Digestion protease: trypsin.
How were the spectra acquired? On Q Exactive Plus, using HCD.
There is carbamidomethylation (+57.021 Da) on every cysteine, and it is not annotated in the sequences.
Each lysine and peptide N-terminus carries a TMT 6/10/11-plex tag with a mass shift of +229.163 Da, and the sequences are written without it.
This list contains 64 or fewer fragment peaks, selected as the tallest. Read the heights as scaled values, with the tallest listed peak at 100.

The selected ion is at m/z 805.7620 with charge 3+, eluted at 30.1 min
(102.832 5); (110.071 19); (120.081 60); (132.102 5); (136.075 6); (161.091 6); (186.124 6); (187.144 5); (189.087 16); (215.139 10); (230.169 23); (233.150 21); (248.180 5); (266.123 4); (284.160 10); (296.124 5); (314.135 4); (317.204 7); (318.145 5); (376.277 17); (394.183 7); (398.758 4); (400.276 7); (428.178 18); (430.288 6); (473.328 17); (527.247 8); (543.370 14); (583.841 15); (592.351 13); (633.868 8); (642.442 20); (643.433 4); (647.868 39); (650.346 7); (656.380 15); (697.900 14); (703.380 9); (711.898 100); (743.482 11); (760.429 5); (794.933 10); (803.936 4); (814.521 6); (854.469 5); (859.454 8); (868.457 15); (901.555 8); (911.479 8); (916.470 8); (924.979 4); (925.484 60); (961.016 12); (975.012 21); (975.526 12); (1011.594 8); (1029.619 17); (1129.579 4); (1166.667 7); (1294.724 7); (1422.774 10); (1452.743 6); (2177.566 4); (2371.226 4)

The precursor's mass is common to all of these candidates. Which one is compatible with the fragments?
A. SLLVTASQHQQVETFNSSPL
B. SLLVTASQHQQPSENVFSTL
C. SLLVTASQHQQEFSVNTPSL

Selected: B, SLLVTASQHQQPSENVFSTL. Looking at matched b and y ions, we get 15 for A, 21 for B and 15 for C.

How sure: 99%
Assignments:
  110.071 immonium H
  120.081 immonium F
  132.102 y1
  161.091 internal ST-28
  189.087 internal ST
  215.139 y2-18
  230.169 intact tag
  233.150 y2
  266.123 internal QH
  296.124 internal PSE-18
  314.135 internal PSE
  317.204 b1
  394.183 internal QHQ
  428.178 internal PSEN
  430.288 b2
  527.247 internal PSENV
  543.370 b3
  583.841 b9^2+
  642.442 b4
  647.868 b10^2+
  703.380 b11-17^2+
  711.898 b11^2+
  743.482 b5
  760.429 b12^2+
  794.933 b13-18^2+
  803.936 b13^2+
  814.521 b6
  859.454 b14-18^2+
  868.457 b14^2+
  901.555 b7
  916.470 b15-18^2+
  925.484 b15^2+
  975.012 b16^2+
  1011.594 b8-18
  1029.619 b8
  1166.667 b9
  1294.724 b10
  1422.774 b11